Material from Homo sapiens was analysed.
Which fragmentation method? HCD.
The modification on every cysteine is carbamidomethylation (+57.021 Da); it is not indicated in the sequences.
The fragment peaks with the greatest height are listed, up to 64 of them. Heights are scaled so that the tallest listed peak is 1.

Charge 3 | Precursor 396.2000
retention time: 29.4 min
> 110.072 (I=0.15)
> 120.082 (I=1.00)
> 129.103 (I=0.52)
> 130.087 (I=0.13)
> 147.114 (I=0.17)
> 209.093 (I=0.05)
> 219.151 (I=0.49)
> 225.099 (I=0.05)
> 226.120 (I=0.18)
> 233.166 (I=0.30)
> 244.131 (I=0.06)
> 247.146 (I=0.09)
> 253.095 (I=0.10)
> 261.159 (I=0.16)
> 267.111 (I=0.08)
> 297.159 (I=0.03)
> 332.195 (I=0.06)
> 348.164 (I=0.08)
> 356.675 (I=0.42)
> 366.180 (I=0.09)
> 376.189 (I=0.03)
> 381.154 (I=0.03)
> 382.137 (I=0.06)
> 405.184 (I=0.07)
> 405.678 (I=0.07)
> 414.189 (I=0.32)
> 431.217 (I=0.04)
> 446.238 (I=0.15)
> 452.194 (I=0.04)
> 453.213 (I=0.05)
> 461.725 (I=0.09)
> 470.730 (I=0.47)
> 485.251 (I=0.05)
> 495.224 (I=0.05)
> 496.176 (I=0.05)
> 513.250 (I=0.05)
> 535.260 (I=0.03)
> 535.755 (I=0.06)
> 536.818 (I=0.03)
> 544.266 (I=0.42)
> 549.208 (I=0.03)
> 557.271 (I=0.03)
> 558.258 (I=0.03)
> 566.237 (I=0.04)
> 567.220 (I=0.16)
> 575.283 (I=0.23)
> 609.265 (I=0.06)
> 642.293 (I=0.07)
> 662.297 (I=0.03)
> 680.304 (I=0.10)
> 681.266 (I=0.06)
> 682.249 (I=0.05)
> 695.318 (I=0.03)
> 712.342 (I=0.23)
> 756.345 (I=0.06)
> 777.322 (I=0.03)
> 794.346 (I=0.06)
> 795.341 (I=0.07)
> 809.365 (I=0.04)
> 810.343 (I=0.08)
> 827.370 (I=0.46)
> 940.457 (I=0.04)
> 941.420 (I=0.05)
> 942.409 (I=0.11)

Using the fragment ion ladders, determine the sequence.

The neutral mass of the precursor (m/z 396.2000, 3+) is 1185.578 Da.

The y ions, taken from the C-terminus, build up from water plus a proton (19.018):
y1 147.114: +128.096 = K
y2 261.159: +114.045 = N
y3 332.195: +71.036 = A
y4 446.238: +114.043 = N
y5 575.283: +129.045 = E
y6 712.342: +137.059 = H
y7 827.370: +115.028 = D
y8 940.457: +113.087 = L/I
From the last y ion to the whole peptide (MH+): 246.13 = possibly F + V (order not shown)

So far the sequence reads <246.13>LDHENANK, with masses in place of the unread parts. Leu and Ile weigh the same, so both are written L.

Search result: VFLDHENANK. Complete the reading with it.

246.13 = VF (calculated 246.137)
The peptide's calculated mass is 1185.578 Da.

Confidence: 0.90
Ions assigned:
110.072: immonium H
120.082: immonium F
129.103: y(1)-H2O
130.087: y(1)-NH3
147.114: y(1)
219.151: a(2)
225.099: internal DH-CO
244.131: y(2)-NH3
247.146: b(2)
253.095: internal DH
261.159: y(2)
267.111: internal HE
332.195: y(3)
348.164: y(6)-NH3^2
356.675: y(6)^2
366.180: internal LDH
376.189: internal FLD
381.154: internal HEN
382.137: internal DHE
405.184: y(7)-H2O^2
405.678: y(7)-NH3^2
414.189: y(7)^2
446.238: y(4)
452.194: internal HENA
461.725: y(8)-H2O^2
470.730: y(8)^2
495.224: internal LDHE
513.250: internal FLDH
535.260: y(9)-H2O^2
535.755: y(9)-NH3^2
544.266: y(9)^2
557.271: y(5)-H2O
558.258: y(5)-NH3
575.283: y(5)
695.318: y(6)-NH3
712.342: y(6)
809.365: y(7)-H2O
810.343: y(7)-NH3
827.370: y(7)
940.457: y(8)